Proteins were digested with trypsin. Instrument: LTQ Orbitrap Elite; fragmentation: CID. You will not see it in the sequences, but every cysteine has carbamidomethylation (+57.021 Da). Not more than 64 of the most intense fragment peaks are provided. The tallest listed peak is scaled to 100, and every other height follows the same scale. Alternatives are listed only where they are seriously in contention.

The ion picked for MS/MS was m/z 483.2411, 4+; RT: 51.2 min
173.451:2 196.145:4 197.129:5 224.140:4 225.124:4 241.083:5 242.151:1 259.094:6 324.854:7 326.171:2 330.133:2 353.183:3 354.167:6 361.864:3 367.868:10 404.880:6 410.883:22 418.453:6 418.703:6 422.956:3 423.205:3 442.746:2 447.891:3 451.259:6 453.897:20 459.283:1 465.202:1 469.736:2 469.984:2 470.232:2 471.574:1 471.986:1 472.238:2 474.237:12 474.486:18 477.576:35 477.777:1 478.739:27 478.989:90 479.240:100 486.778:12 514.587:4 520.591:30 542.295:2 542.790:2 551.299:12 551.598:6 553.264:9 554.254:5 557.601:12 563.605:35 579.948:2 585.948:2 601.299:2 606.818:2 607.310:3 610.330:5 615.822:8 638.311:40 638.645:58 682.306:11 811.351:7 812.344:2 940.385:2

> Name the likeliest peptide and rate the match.
QLEEAEEEASRAQAGRR
Est. probability: 0.99

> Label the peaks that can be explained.
479.240 [p-NH3^4 isotope] | 478.989 [p-NH3^4] | 477.576 [y13^3] | 563.605 [y15^3] | 520.591 [y14^3] | 478.739 [p-H2O^4] | 410.883 [y11^3] | 453.897 [y12^3] | 551.299 [y10^2] | 486.778 [y9^2] | 682.306 [b6-H2O] | 367.868 [y10^3] | 553.264 [b5-H2O] | 615.822 [y11^2] | 811.351 [b7-H2O] | 324.854 [y9^3] | 354.167 [b3-NH3] | 259.094 [int EE] | 451.259 [y8^2] | 241.083 [int EE-H2O] | 224.140 [b2-H2O] | 225.124 [b2-NH3] | 423.205 [y15^4 isotope] | 353.183 [b3-H2O] | 422.956 [y15^4] | 607.310 [y11-NH3^2] | 542.790 [y10-NH3^2] | 585.948 [b16^3] | 542.295 [y10-H2O^2] | 940.385 [b8-H2O] | 606.818 [y11-H2O^2] | 442.746 [y8-NH3^2] | 330.133 [int EEA] | 601.299 [y16^3] | 242.151 [b2] | 477.777 [y9-H2O^2] | 459.283 [y4]